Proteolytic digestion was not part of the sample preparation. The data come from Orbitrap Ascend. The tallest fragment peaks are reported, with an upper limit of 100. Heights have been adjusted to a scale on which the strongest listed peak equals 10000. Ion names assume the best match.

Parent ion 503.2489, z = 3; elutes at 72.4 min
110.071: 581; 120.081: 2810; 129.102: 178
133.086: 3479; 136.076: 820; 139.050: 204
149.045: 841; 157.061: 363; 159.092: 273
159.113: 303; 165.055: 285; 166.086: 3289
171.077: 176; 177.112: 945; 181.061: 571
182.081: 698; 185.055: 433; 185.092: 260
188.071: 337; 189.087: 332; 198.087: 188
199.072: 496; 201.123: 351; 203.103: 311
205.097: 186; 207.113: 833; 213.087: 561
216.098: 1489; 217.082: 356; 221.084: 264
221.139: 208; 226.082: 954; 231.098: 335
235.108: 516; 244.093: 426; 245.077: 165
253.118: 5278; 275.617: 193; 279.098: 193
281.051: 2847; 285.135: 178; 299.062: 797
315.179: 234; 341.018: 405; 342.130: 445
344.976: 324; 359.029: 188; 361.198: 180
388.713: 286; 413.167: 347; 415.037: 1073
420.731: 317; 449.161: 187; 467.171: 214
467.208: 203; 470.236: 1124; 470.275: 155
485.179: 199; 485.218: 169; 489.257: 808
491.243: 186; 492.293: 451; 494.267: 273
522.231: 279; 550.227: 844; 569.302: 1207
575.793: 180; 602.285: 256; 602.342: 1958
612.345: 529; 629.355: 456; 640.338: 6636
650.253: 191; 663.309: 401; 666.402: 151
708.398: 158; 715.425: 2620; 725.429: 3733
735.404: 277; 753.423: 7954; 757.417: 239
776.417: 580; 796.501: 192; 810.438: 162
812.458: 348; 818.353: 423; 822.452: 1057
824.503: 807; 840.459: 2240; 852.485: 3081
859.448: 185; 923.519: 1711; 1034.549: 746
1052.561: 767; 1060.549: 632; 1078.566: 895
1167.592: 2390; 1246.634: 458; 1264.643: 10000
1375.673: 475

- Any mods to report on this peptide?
  No modification to report.

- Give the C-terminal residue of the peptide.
  W, tryptophan.

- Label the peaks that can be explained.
  1264.64 y10 | 852.49 y6 | 715.43 y5 | 1167.59 y9 | 602.34 y4 | 923.52 y7 | 216.10 a2 | 226.08 b2-H2O | 550.23 int PDEAH | 489.26 y3 | 1052.56 y8 | 1034.55 y8-H2O | 110.07 imm(H) | 1375.67 y11-H2O | 1246.63 y10-H2O | 492.29 int HLIQ | 342.13 int EPD | 244.09 b2 | 663.31 int PDEAHL | 413.17 int PDEA | 159.09 imm(W) | 205.10 y1 | 361.20 y2

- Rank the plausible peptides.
  NEPDEAHLIQRW, probability 99%
Looks chimeric with: RPTDVAISF (2+), giving 166.09 y1 | 253.12 y2 | 470.24 b4 | 569.30 b5 | 640.34 b6 | 753.42 b7 | 840.46 b8